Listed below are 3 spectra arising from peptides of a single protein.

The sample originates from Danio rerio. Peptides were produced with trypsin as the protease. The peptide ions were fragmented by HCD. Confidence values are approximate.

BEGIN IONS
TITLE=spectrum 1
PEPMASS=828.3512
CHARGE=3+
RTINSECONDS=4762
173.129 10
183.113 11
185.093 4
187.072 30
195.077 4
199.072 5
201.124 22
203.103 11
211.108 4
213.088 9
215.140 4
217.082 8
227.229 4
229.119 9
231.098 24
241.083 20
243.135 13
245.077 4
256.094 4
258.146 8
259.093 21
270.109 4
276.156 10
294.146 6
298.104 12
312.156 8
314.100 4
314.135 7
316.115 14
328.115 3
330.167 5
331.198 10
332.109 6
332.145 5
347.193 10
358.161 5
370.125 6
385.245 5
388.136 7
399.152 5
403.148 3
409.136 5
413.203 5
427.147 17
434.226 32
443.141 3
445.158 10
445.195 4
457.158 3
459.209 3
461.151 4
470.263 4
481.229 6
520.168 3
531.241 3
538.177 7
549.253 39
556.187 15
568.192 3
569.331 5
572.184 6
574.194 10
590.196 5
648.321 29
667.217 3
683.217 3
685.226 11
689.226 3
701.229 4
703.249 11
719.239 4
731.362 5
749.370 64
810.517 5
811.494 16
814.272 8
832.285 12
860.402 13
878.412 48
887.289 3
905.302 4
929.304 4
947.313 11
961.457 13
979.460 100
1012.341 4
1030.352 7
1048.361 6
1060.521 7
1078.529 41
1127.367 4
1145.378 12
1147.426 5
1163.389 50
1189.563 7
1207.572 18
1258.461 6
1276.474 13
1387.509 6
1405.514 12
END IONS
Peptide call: EEGEEEEDTDLEVTETVDSAEK 99%
Matched peaks:
173.129 internal-VT-CO
183.113 internal-VT-H2O
187.072 internal-EG
199.072 internal-DT-H2O
201.124 internal-VT
215.140 internal-LE-CO
217.082 internal-DT
229.119 internal-DL
231.098 a2
241.083 b2-H2O
243.135 internal-LE
245.077 internal-ED
258.146 y2-H2O
259.093 b2
276.156 y2
298.104 b3-H2O
314.100 internal-DTD-H2O
314.135 internal-TET-H2O
316.115 b3
330.167 y3-NH3
332.109 internal-DTD
332.145 internal-TET
347.193 y3
358.161 internal-DLE
370.125 internal-EEE-H2O
388.136 internal-EEE
403.148 internal-DSAE
427.147 b4-H2O
434.226 y4
445.158 b4
445.195 internal-DTDL
459.209 internal-TDLE
461.151 internal-EDTD
481.229 y9-H2O(2+)
531.241 y5-H2O
549.253 y5
556.187 b5-H2O
648.321 y6
703.249 b6
731.362 y7-H2O
749.370 y7
814.272 b7-H2O
832.285 b7
860.402 y8-H2O
878.412 y8
929.304 b8-H2O
947.313 b8
961.457 y9-H2O
979.460 y9
1030.352 b9-H2O
1048.361 b9
1060.521 y10-H2O
1078.529 y10
1145.378 b10-H2O
1163.389 b10
1189.563 y11-H2O
1207.572 y11
1258.461 b11-H2O
1276.474 b11
1387.509 b12-H2O
1405.514 b12

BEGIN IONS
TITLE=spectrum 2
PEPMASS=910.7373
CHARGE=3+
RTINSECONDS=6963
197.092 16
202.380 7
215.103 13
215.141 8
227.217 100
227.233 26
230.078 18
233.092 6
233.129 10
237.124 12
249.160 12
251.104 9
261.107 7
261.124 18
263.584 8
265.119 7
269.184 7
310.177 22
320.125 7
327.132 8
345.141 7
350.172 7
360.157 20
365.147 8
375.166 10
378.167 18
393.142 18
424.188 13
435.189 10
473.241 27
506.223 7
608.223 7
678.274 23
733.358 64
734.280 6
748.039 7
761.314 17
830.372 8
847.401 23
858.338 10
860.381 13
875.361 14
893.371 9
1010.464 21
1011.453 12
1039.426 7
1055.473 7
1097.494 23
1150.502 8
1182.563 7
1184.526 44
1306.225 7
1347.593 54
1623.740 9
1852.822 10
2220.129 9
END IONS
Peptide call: [+42.0106]-ATYGNETVDNYLYSSYNPYYYK 99%
Matched peaks:
197.092 b2-H2O
215.103 b2
230.078 internal-DN
233.092 internal-YS-H2O
233.129 internal-PY-CO
237.124 y3(2+)
251.104 internal-YS
261.124 internal-PY
265.119 internal-TY
310.177 y2
327.132 internal-YY
345.141 internal-NET
350.172 a3
360.157 b3-H2O
365.147 internal-SYN
375.166 internal-YNP
378.167 b3
393.142 internal-DNY
424.188 internal-PYY
435.189 b4
473.241 y3
506.223 internal-DNYL
678.274 b6
733.358 y5
761.314 b7-H2O
830.372 y6-NH3
847.401 y6
860.381 b8-H2O
1010.464 y7
1097.494 y8
1184.526 y9
1347.593 y10
1623.740 y12
1852.822 y14

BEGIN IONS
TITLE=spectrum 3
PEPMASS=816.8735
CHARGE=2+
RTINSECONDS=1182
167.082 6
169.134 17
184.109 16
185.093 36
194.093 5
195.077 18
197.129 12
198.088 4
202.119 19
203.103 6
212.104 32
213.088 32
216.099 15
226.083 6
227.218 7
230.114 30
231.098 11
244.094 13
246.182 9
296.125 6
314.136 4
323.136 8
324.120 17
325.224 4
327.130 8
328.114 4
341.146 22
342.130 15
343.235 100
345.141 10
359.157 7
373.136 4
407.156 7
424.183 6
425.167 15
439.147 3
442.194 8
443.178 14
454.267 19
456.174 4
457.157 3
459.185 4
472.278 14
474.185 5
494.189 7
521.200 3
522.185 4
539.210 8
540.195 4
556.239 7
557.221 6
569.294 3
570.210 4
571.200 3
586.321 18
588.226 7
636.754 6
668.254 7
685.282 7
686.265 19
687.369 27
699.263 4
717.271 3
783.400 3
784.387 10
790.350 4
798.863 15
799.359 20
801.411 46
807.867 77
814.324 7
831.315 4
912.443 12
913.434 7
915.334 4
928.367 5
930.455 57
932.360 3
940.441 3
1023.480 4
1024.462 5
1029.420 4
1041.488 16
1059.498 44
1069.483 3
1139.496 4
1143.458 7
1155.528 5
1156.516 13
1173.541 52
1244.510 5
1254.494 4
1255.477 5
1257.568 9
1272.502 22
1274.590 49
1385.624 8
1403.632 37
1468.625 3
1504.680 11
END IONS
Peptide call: QTETNEENTNEPVK 99%
Matched peaks:
169.134 internal-PV-CO
197.129 internal-PV
198.088 internal-TN-H2O
202.119 a2
203.103 internal-TE-CO
212.104 b2-H2O
213.088 b2-NH3
216.099 internal-TN
226.083 internal-NE-H2O
230.114 b2
231.098 internal-TE
244.094 internal-NE
246.182 y2
325.224 y3-H2O
327.130 internal-ETN-H2O
341.146 b3-H2O
342.130 b3-NH3
343.235 y3
345.141 internal-ETN
359.157 b3
373.136 internal-NEE
442.194 b4-H2O
443.178 b4-NH3
454.267 y4-H2O
459.185 internal-ENTN
472.278 y4
474.185 internal-ETNE
556.239 b5-H2O
557.221 b5-NH3
569.294 y5-NH3
586.321 y5
685.282 b6-H2O
686.265 b6-NH3
687.369 y6
783.400 y7-H2O
784.387 y7-NH3
801.411 y7
807.867 prec-H2O(2+)
814.324 b7-H2O
912.443 y8-H2O
913.434 y8-NH3
928.367 b8-H2O
930.455 y8
1029.420 b9-H2O
1041.488 y9-H2O
1059.498 y9
1143.458 b10-H2O
1155.528 y10-H2O
1156.516 y10-NH3
1173.541 y10
1257.568 y11-NH3
1272.502 b11-H2O
1274.590 y11
1385.624 y12-H2O
1403.632 y12
1468.625 b13-H2O
1504.680 y13

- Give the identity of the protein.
  Zygote arrest protein 1 (zar1, Q7T3T8).

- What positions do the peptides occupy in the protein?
  ATYGNETVDNYLYSSYNPYYYK (2-23), EEGEEEEDTDLEVTETVDSAEK (148-169), QTETNEENTNEPVK (198-211).

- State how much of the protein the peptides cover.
  The sequence coverage is 58 of 329 residues, equal to 18%.